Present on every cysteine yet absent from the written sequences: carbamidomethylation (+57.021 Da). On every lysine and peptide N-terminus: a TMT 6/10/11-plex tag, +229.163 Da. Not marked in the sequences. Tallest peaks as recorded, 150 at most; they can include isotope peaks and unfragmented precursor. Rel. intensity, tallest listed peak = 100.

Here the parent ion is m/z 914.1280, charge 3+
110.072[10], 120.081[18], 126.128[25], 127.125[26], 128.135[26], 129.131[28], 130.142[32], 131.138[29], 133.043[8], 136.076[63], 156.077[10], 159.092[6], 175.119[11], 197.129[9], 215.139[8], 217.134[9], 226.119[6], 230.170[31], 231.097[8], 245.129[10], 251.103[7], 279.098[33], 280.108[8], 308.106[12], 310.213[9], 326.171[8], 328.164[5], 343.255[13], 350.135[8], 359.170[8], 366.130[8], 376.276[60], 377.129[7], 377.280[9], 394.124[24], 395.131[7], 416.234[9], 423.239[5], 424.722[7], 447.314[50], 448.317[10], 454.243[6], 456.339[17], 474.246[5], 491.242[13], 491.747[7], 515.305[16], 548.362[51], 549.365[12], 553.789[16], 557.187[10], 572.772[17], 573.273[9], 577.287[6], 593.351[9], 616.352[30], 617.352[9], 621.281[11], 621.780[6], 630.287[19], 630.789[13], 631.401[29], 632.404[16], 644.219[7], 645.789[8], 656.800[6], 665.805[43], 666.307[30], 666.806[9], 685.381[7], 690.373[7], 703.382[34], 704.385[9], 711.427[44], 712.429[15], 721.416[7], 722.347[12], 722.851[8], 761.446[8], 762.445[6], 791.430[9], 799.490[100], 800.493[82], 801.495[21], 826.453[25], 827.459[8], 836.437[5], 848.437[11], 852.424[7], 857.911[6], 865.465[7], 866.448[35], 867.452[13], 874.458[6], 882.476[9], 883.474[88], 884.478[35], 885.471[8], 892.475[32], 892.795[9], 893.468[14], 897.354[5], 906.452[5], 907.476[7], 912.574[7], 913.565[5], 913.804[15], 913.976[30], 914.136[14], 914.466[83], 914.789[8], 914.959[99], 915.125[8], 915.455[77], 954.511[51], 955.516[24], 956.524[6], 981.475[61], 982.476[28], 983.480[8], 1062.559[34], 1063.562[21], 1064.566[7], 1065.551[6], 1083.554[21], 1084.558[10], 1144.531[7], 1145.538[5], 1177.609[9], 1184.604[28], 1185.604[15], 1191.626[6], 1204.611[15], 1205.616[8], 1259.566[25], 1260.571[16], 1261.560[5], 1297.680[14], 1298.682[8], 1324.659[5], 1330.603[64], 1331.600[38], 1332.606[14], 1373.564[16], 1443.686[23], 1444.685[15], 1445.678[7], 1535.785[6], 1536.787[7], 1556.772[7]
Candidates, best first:
- ADVTSYDYDAILTEAGDYTAK (high, 99%)
Modifications: only the fixed ones
Elemental formula: C116[13C]8H188N24[15N]2O43
Calculated mass: 2739.3533 Da
Intensity explained: 52%
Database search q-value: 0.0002
Source protein: Beta-galactosidase (Glb1l2, A0A8I5Y144)
Location: 337-357
Taxon: Rattus norvegicus
Measured neutral mass: 2739.362 Da
Stretches of unproven order: A1-D2
Assigned peaks: reporter ion at 126.13 | reporter ion at 127.13 | reporter ion at 128.14 | reporter ion at 129.13 | reporter ion at 130.14 | reporter ion at 131.14 | immonium Y at 136.08 | internal LT-H2O at 197.13 | internal LT at 215.14 | intact tag at 230.17 | internal TE at 231.10 | internal SY at 251.10 | internal YD at 279.10 | internal YDA at 350.14 | internal SYD at 366.13 | y1+ at 376.28 | y1+ isotope at 377.28 | internal DYD at 394.12 | internal DYD isotope at 395.13 | b2+ at 416.23 | y2+ at 447.31 | y2+ isotope at 448.32 | b3+ at 515.31 | y3+ at 548.36 | y3+ isotope at 549.37 | internal YDYD at 557.19 | b4+ at 616.35 | b4+ isotope at 617.35 | b5+ at 703.38 | b5+ isotope at 704.39 | y4+ at 711.43 | y4+ isotope at 712.43 | y5+ at 826.45 | y5+ isotope at 827.46 | b6-H2O+ at 848.44 | y6-H2O+ at 865.47 | b6+ at 866.45 | b6+ isotope at 867.45 | y6+ at 883.47 | y6+ isotope at 884.48 | y7+ at 954.51 | y7+ isotope at 955.52 | y7+ 2nd isotope at 956.52 | b7+ at 981.48 | b7+ isotope at 982.48 | b7+ 2nd isotope at 983.48 | y8-H2O+ at 1065.55 | y8+ at 1083.55 | y8+ isotope at 1084.56 | b8+ at 1144.53 | b8+ isotope at 1145.54 | y9+ at 1184.60 | y9+ isotope at 1185.60 | b9+ at 1259.57 | b9+ isotope at 1260.57 | y10+ at 1297.68 | y10+ isotope at 1298.68 | b10+ at 1330.60 | b10+ isotope at 1331.60 | b10+ 2nd isotope at 1332.61 | b11+ at 1443.69 | b11+ isotope at 1444.69 | b11+ 2nd isotope at 1445.68 | b12+ at 1556.77

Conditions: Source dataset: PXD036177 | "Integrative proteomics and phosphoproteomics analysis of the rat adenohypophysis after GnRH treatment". The biological source of the sample is Rattus norvegicus. Experimental condition: material: adenohypophysis; multiplexed conditions: negative control and GnRH (gonadorelin) treated. The proteins had been digested by trypsin. Instrument used: Q Exactive HF. Fragmentation used: HCD.